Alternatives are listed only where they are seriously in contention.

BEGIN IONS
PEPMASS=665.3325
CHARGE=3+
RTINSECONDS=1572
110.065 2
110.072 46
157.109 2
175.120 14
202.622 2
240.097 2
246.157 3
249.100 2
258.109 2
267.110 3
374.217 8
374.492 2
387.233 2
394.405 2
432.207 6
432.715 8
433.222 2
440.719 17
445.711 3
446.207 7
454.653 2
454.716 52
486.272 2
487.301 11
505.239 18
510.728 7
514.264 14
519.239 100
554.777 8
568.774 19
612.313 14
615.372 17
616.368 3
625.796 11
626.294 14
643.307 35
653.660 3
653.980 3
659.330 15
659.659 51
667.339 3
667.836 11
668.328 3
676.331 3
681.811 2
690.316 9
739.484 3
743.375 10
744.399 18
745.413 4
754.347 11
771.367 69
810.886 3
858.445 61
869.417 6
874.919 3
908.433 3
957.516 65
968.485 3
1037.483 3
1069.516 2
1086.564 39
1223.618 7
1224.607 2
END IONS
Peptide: REVEEQHEVNEQLQAR (0.99)
Monoisotopic mass: 1992.9613 Da
Matched intensity: 84%
Protein match: Cingulin (CGN, Q9P2M7)
Precursor neutral mass: 1992.976 Da
Stretches of unproven order: R1-E4
Identified fragments:
- y1, 175.120
- y2, 246.157
- y3, 374.217
- y4, 487.301
- y6, 744.399
- y7, 858.445
- y8, 957.516
- y9, 1086.564
- y10, 1223.618
- y10++, 612.313
- b4, 514.264
- b5, 643.307
- b6, 771.367
- b7, 908.433
- b7++, 454.716
- b8++, 519.239
- b9++, 568.774
- b10++, 625.796
- b11++, 690.316
- b12++, 754.347
- b13++, 810.886
- b14++, 874.919
- y1-H2O, 157.109
- y11-H2O++, 667.339
- b7-H2O++, 445.711
- b7-NH3++, 446.207
- b8-NH3++, 510.728
- a4, 486.272
- a6, 743.375
- precursor-H2O+++, 659.330
- precursor-NH3+++, 659.659
- int. EQ-H2O, 240.097
- int. HE-H2O, 249.100
- int. EQ, 258.109
- int. HE, 267.110
- imm H, 110.072
- b10++ isotope, 626.294

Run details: The origin of the sample is Homo sapiens. These are HCD spectra.